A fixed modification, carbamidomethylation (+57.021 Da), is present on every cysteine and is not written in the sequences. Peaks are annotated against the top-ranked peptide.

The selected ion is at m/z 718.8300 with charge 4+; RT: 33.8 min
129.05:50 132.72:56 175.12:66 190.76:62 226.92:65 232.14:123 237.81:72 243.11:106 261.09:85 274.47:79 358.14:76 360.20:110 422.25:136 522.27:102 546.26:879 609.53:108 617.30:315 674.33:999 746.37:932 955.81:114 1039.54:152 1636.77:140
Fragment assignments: 175.12 [y1] | 232.14 [y2] | 360.20 [y3] | 546.26 [y5] | 617.30 [y6] | 674.33 [y7] | 746.37 [b6] | 1039.54 [b9] | 261.09 [internal ME] | 422.25 [internal PPVQ]
Best hit: RPQYSNPPVQGEVMEGADN[+0.9840]QGAGEQGR - tentative; alternatively RPQYSNPPVQ[+0.9840]GEVMEGADNQGAGEQGR - doubtful; alternatively RPQYSNPPVQGEVMEGADNQ[+0.9840]GAGEQGR - doubtful
The peaks do not settle the modification site.
Protein: Y-box-binding protein 1 (YBX1, P67809)
Position in protein: 205-231
Species: Homo sapiens
Neutral mass: 2871.291 Da

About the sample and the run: Sample: Homo sapiens. The protease here was trypsin. Fragmentation type: HCD.